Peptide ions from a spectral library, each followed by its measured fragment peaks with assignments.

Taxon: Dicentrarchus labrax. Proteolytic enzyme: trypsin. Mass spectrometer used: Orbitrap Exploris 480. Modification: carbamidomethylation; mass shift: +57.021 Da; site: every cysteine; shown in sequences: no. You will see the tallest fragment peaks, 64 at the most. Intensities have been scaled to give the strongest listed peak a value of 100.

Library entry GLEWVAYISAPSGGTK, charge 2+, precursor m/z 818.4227
120.081 100
129.102 71 y1-H2O
130.086 14 y1-NH3
133.043 13
136.076 92 immonium Y
143.118 24 a2
147.113 33 y1
159.092 44 immonium W
169.135 12
171.077 10
171.113 28 b2
175.120 20
183.150 10
186.124 13
197.128 15
198.088 16 internal-GGT-H2O
200.103 15
215.140 12
216.098 23 internal-GGT
227.104 10
244.093 33
248.162 14 y2
258.161 11
283.145 10
300.156 26 b3
315.130 23
361.149 14
379.158 14
475.226 22
486.236 19 b4
510.257 23
524.239 11
542.250 10
546.289 59 y6
590.252 22
604.229 15
617.325 23 y7
633.313 10
704.357 52 y8
717.335 12
721.298 17
723.367 12
810.868 14
852.351 12
864.390 13
903.447 10
927.462 33
935.428 13
980.512 36 y10
1019.522 11 b9
1042.485 53
1043.508 15
1051.543 66 y11
1064.483 35
1113.519 39
1132.585 11
1150.615 25 y12
1151.604 15
1163.545 16
1176.511 23
1260.596 24
1323.587 12
1423.668 15
1435.695 11
Estimated probability: 99%

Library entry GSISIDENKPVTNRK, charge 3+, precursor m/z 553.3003
120.081 12
129.102 42 y1-H2O
130.086 8 y1-NH3
145.061 13 b2
147.113 21 y1
173.129 33 internal-SI-CO
175.119 30
178.050 6
201.124 14 internal-SI
207.079 8
226.119 12
235.076 17
235.119 7
240.135 21 b3-H2O
243.144 10 internal-NK
245.078 9 internal-DE
246.157 6
249.124 9
262.141 21
263.139 12
289.134 16
291.134 12
327.167 16 b4-H2O
345.178 7 b4
348.158 12
357.721 6 y6 2+
359.121 6 internal-DEN
375.224 13
402.244 8
510.253 9
517.276 7
518.307 6 y4
534.286 6
535.260 14
536.255 14
536.777 7
537.252 8
543.305 15 y9 2+
543.790 11
550.028 9
586.334 10
591.821 7 y10-H2O 2+
600.818 38 y10 2+
630.329 6
631.321 15
636.833 16
648.853 6 y11-NH3 2+
657.364 27 y11 2+
692.370 20 y12-NH3 2+
700.879 100 y12 2+
705.006 7
714.427 92 y6
741.370 6
742.347 6
757.423 9 y13 2+
757.924 11 y13 2+ iso1
758.398 12
759.377 18
842.525 7 y7
871.477 7
872.468 13
956.563 6 y8
959.493 13
1200.646 6 y10
Estimated probability: 99%

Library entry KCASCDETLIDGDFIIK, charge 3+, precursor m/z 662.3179
120.081 27 immonium F
129.102 100 y1-H2O
130.086 16 y1-NH3
136.076 21
147.113 33 y1
157.097 37
159.092 17
167.081 11
173.092 9
173.129 17
185.092 41
187.144 9 y3 2+
199.181 8
201.123 12
215.139 8
217.137 12
218.150 23
230.150 28
244.165 14
254.114 21
260.197 12 y2
272.126 10
304.166 9
317.219 9
355.157 13
373.171 11
377.219 17
435.150 10 internal-DGDF
480.282 11
531.259 8
548.229 12
551.321 13
644.343 10
652.369 33
660.375 8
692.399 18 y6
709.911 10
722.257 11 b6
734.419 9
749.357 11
765.452 35
794.957 25
807.425 54 y7
844.484 10
851.297 12 b7
887.463 10
888.465 10
906.503 8
920.511 33 y8
934.339 21 b8-H2O
935.324 9 b8-NH3
945.482 18
946.486 44
951.532 30
952.327 22
952.571 13
989.488 9
1034.598 9
1052.581 16
1065.439 19 b9
1093.553 32
1139.612 30
1149.628 9
1226.642 38
Estimated probability: 99%